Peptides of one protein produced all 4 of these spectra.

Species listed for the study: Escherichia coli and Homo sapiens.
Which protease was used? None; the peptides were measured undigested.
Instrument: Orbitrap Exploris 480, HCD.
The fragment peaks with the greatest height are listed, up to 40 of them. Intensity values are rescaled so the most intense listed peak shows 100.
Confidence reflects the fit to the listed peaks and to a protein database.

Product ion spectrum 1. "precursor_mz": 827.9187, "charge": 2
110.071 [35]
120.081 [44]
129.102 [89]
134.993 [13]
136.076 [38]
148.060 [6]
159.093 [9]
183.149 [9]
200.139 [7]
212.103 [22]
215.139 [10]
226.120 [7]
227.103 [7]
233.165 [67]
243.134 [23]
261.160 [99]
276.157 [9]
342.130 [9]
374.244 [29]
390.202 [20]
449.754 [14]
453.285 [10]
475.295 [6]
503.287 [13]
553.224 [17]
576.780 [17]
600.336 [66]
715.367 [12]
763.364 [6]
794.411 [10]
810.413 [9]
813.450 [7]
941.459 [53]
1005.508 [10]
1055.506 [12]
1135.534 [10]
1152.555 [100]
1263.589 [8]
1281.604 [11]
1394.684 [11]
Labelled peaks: 148.060 [y1 +E] | 276.157 [y2 +K] | 390.202 [y3 +N] | 715.367 [y6 +DPL] | 941.459 [y8 +PE] | 576.780 [y10^2+ +PN] | 1281.604 [y11 +E] | 1394.684 [y12 +L] | 261.160 [b2 +LF] | 374.244 [b3 +L] | 503.287 [b4 +E] | 600.336 [b5 +P] | 1055.506 [b9] | 1152.555 [b10 +P] | 1263.589 [y11-H2O] | 794.411 [b7-NH3] | 1135.534 [b10-NH3] | 233.165 [a2] | 475.295 [a4] | 212.103 [PN internal] | 215.139 [LE-CO internal] | 227.103 [EP internal] | 243.134 [LE internal] | 342.130 [PED internal] | 453.285 [PLNK internal] | 553.224 [PNPED internal] | 120.081 [immonium F]
Candidates:
  LFLEPNPEDPLNKE (99%)

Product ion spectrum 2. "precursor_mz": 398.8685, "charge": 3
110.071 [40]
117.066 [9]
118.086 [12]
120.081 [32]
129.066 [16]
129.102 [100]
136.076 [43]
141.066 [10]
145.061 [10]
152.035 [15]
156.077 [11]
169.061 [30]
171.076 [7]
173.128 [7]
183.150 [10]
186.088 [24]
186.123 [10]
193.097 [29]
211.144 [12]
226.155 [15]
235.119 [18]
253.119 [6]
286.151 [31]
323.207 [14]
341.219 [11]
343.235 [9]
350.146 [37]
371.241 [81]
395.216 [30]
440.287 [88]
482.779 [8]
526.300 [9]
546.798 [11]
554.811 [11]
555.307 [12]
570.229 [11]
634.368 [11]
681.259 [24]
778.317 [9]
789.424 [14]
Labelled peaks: 118.086 [y1 +V] | 343.235 [y3 +PK] | 440.287 [y4 +P] | 555.307 [y5 +D] | 789.424 [y7 +PH] | 395.216 [y7^2+] | 186.088 [b2 +GQ] | 169.061 [b2-NH3] | 323.207 [PPK internal] | 350.146 [PHD internal] | 110.071 [immonium H] | 136.076 [immonium Y]
Candidates:
  GQGYPHDPPKV (99%)

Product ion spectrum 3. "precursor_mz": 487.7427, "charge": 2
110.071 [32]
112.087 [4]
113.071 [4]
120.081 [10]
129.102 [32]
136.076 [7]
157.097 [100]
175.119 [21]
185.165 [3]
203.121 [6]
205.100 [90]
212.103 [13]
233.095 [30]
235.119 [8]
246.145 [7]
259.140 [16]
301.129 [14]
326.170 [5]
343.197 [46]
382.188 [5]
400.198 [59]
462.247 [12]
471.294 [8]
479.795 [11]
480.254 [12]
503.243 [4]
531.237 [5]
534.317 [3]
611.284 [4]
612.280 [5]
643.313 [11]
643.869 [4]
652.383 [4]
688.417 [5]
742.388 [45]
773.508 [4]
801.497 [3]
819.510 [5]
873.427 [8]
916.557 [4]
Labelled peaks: 246.145 [y2 +NI] | 343.197 [y3 +P] | 480.254 [y4 +H] | 643.313 [y5 +Y] | 742.388 [y6 +V] | 873.427 [y7 +M] | 233.095 [b2 +TM] | 326.170 [y3-NH3] | 462.247 [y4-H2O] | 205.100 [a2] | 212.103 [PN internal] | 235.119 [HP internal] | 301.129 [YH internal] | 400.198 [VYH internal] | 531.237 [MVYH internal] | 110.071 [immonium H] | 136.076 [immonium Y]
Candidates:
  TMVYHPNI (99%)

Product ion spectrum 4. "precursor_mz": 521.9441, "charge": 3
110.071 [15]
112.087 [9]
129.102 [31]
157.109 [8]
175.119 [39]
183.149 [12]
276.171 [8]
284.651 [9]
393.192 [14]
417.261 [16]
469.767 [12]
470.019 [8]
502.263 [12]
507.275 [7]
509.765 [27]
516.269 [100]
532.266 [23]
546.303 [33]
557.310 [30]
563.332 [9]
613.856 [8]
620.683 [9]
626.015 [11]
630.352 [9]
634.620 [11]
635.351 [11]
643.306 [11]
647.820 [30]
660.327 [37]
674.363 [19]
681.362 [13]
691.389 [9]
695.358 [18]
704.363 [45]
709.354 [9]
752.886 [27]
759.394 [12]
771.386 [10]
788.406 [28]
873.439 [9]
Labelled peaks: 175.119 [y1 +R] | 393.192 [y3 +SM] | 509.765 [y8^2+] | 647.820 [y10^2+ +FE] | 704.363 [y11^2+ +L] | 417.261 [b3 +RLF] | 546.303 [b4 +E] | 674.363 [b5 +Q] | 788.406 [b6 +N] | 695.358 [b11^2+] | 157.109 [y1-H2O] | 532.266 [y4-NH3] | 660.327 [y5-NH3] | 759.394 [y6-NH3] | 873.439 [y7-NH3] | 771.386 [b6-NH3] | 516.269 [prec-NH3^3+] | 112.087 [immonium R-NH3]
Candidates:
  RLFEQNVQRSMR (99%)

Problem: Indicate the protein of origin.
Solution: NEDD8-conjugating enzyme Ubc12 (UBE2M, P61081, Homo sapiens).

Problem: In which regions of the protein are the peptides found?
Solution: GQGYPHDPPKV (83-93), TMVYHPNI (97-104), LFLEPNPEDPLNKE (135-148), RLFEQNVQRSMR (158-169).

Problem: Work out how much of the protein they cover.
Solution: 45 of 183 residues covered (25%).